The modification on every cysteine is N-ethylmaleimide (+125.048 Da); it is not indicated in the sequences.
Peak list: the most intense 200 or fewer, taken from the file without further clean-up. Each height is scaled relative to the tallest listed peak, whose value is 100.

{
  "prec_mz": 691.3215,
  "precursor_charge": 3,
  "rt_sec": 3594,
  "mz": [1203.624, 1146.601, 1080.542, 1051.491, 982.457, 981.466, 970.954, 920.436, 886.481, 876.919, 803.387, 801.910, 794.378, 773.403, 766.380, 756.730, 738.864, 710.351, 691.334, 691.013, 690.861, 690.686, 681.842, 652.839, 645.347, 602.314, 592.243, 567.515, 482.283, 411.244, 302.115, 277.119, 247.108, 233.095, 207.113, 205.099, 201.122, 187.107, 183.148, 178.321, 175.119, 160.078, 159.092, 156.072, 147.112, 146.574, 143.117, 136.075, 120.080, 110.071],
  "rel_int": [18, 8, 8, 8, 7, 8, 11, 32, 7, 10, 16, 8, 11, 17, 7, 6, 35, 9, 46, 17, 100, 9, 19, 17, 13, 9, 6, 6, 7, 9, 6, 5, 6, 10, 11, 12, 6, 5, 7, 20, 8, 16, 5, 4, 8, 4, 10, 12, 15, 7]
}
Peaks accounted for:
m/z 175.12: y1
m/z 411.24: y3
m/z 482.28: y4
m/z 645.35: y5
m/z 773.40: y6
m/z 886.48: y7
m/z 1146.60: y9
m/z 1203.62: y10
m/z 602.31: y10(2+)
m/z 652.84: y11(2+)
m/z 710.35: y12(2+)
m/z 738.86: y13(2+)
m/z 803.39: y14(2+)
m/z 876.92: y15(2+)
m/z 920.44: y16(2+)
m/z 970.95: y17(2+)
m/z 233.10: b2
m/z 794.38: y14-H2O(2+)
m/z 302.12: b3-H2O
m/z 205.10: a2
m/z 277.12: internal FE
m/z 110.07: Imm-H
m/z 120.08: Imm-F
m/z 136.08: Imm-Y
Suggested sequence: MTSFEGDTGPYLQYAHVR (high, 99%)
Molecular formula: C92H134N24O29S; Matched intensity: 46%; Bond coverage: 15 of 17; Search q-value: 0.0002; Precursor neutral mass: 2070.943 Da; Order taken from the database: P10-Y11, H16-V17

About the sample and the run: The study's record names Yarrowia lipolytica and Rhodotorula toruloides. Sample details: strain: IFO0880; material: cells; method: label-free data-dependent acquisition, Orbitrap Fusion Lumos. Protein cleavage by trypsin. Fragmentation = HCD.